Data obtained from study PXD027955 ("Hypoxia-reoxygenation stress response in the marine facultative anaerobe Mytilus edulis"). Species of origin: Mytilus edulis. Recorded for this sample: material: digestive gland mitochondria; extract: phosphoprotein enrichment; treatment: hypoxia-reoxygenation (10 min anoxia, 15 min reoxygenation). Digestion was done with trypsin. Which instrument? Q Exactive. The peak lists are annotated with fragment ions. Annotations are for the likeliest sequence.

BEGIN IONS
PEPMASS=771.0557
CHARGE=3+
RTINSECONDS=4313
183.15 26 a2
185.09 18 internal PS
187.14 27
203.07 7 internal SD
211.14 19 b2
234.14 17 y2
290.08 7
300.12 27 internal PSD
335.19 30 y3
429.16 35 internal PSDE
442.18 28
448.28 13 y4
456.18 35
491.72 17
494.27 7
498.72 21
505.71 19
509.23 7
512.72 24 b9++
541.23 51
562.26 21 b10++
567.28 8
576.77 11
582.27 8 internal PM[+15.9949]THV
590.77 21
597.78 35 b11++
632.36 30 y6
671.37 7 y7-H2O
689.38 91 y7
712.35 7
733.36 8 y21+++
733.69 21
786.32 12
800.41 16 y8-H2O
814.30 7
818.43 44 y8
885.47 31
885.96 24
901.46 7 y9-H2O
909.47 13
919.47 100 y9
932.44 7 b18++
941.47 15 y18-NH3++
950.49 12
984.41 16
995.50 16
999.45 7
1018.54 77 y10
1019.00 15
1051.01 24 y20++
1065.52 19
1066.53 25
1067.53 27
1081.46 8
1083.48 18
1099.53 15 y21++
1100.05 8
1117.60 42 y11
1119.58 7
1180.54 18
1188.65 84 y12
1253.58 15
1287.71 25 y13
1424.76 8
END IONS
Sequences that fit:
1) LPSDEPM[+15.9949]THVAVVTEGPSLTSK, almost certain
Modified residues: oxidation on M7; Molecular formula: C99H163N25O36S; Calculated monoisotopic mass: 2310.1413 Da; Measured neutral mass: 2310.145 Da